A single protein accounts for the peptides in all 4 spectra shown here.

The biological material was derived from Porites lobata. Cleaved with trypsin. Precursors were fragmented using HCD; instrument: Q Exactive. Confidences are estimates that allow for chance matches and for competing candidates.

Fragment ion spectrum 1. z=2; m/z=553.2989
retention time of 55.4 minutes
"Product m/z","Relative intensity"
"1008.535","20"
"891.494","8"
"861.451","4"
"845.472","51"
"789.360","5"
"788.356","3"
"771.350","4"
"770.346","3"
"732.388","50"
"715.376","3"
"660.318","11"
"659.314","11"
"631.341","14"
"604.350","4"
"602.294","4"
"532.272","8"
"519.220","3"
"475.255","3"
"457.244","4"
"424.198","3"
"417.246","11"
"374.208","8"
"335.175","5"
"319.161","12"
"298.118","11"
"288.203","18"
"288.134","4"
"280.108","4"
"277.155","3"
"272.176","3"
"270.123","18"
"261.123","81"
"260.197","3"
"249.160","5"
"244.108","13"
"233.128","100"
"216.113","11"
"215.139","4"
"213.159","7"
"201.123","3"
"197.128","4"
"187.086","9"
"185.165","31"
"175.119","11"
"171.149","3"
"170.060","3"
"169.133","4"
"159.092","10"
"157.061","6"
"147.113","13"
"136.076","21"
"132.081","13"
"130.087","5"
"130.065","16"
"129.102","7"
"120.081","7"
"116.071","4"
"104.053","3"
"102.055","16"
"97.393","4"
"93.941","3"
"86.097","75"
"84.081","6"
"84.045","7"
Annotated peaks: 84.045 [immonium E-H2O] | 86.097 [immonium L/I] | 102.055 [immonium E] | 136.076 [immonium Y] | 175.119 [y1] | 197.128 [int(IT-H2O)] | 201.123 [int(TV)] | 215.139 [int(IT)] | 233.128 [a2] | 249.160 [int(YI-CO)] | 261.123 [b2] | 277.155 [int(YI)] | 288.203 [y2] | 374.208 [b3] | 417.246 [y3] | 457.244 [b4-H2O] | 475.255 [b4] | 532.272 [y4] | 631.341 [y5] | 732.388 [y6] | 845.472 [y7] | 1008.535 [y8]
Call: PYITVDELR
Estimated confidence: confident

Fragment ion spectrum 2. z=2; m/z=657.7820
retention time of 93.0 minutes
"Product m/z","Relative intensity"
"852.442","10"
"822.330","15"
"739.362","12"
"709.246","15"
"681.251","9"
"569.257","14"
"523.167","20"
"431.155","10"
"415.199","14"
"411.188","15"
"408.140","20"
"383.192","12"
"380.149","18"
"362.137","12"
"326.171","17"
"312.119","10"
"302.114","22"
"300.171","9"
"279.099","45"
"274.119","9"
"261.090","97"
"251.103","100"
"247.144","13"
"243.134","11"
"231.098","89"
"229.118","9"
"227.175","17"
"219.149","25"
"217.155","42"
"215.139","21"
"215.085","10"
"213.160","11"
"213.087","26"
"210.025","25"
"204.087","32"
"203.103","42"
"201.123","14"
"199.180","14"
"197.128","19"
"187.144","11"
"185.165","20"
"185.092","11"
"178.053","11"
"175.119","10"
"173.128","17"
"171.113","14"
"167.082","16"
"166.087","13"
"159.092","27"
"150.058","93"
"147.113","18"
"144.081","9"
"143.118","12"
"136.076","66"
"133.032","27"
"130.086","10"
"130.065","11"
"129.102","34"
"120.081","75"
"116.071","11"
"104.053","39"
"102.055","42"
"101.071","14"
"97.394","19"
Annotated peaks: 102.055 [immonium E] | 104.053 [immonium M] | 136.076 [immonium Y] | 150.058 [y1] | 159.092 [immonium W] | 251.103 [a2] | 261.090 [b2-H2O] | 279.099 [b2] | 362.137 [y3-H2O] | 380.149 [y3] | 408.140 [b3] | 415.199 [int(DWL)] | 431.155 [int(EDW)] | 523.167 [b4] | 681.251 [a5] | 709.246 [b5] | 822.330 [b6]
Call: DYEDWLLTEM
Estimated confidence: confident

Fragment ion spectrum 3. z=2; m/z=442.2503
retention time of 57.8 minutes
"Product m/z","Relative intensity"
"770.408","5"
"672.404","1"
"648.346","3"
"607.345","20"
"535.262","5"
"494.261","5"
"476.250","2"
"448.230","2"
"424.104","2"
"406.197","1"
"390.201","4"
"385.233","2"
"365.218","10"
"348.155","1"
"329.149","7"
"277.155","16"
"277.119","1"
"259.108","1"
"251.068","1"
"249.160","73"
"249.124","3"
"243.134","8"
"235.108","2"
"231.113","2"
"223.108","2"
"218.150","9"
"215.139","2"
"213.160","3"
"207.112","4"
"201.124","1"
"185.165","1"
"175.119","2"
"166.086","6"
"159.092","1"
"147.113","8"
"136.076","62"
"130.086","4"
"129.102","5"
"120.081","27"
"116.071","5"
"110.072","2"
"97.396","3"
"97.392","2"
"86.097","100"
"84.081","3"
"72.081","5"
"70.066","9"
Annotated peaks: 84.081 [immonium K-NH3] | 86.097 [immonium L/I] | 120.081 [immonium F] | 129.102 [y1-H2O] | 130.086 [y1-NH3] | 136.076 [immonium Y] | 147.113 [y1] | 201.124 [y2-NH3] | 215.139 [int(LE-CO)] | 218.150 [y2] | 243.134 [int(LE)] | 249.124 [int(EF-CO)] | 249.160 [a2] | 259.108 [int(EF-H2O)] | 277.119 [int(EF)] | 277.155 [b2] | 348.155 [int(EFA)] | 365.218 [y3] | 390.201 [int(LEF)] | 406.197 [int(YLE)] | 476.250 [y4-H2O] | 494.261 [y4] | 607.345 [y5] | 770.408 [y6]
Call: LYLEFAK
Estimated confidence: confident

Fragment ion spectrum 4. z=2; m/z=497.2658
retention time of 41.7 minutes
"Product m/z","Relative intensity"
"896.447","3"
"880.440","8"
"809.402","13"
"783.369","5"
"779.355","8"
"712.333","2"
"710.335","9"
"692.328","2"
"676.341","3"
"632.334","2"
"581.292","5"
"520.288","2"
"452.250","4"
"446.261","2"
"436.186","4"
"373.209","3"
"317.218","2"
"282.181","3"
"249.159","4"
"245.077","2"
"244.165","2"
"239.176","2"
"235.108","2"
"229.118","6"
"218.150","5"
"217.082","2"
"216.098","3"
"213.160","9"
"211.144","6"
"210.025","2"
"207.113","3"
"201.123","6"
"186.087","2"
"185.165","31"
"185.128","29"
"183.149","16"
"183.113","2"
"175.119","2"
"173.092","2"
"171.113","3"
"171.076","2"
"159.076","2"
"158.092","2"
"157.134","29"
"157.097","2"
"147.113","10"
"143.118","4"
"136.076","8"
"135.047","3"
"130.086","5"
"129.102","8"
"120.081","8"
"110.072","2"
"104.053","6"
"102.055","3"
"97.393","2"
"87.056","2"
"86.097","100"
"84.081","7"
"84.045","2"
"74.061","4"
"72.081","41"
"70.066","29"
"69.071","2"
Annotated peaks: 72.081 [immonium V] | 84.045 [immonium E-H2O] | 84.081 [immonium K-NH3] | 86.097 [immonium L/I] | 102.055 [immonium E] | 120.081 [immonium F] | 129.102 [y1-H2O] | 130.086 [y1-NH3] | 143.118 [int(AV-CO)] | 147.113 [y1] | 157.134 [a2] | 171.113 [int(AV)] | 185.128 [b2] | 201.123 [y2-NH3] | 207.113 [int(SF-CO)] | 217.082 [int(ES)] | 218.150 [y2] | 229.118 [int(VE)] | 235.108 [int(SF)] | 452.250 [y4] | 581.292 [y5] | 692.328 [y6-H2O] | 710.335 [y6] | 809.402 [y7] | 880.440 [y8]
Call: IAVEESFAK
Estimated confidence: confident

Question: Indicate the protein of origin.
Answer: Alpha-actinin (PLOB_00047588, A0ABN8PTB9).

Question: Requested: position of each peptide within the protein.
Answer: IAVEESFAK (136-144), DYEDWLLTEM (374-383), LYLEFAK (507-513), PYITVDELR (831-839).

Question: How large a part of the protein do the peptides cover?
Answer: 4% of the sequence (35 out of 882 residues).